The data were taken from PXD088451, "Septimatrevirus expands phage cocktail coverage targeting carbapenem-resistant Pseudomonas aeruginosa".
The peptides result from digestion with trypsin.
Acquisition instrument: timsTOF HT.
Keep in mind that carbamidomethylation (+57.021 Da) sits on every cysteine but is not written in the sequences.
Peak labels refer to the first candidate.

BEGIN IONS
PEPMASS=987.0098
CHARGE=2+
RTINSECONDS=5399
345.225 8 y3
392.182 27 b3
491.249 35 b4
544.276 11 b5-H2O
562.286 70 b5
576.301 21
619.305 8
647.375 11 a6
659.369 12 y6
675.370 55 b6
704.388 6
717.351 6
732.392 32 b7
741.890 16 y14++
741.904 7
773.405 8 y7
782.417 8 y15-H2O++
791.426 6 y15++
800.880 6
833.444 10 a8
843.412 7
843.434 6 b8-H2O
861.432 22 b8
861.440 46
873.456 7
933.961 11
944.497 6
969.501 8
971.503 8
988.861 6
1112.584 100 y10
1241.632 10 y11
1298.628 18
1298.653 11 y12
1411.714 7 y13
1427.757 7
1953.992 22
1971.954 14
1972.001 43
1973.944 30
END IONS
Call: DLYVALGEPLENGAWAVR
Confidence in the match: very high, 99%
Precursor error: -0.2 ppm | Intensity explained: 62% | Bond coverage: 9 of 17 | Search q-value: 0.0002 | Stretches of unproven order: D1-Y3, P9-E11, G13-W15, A16-R18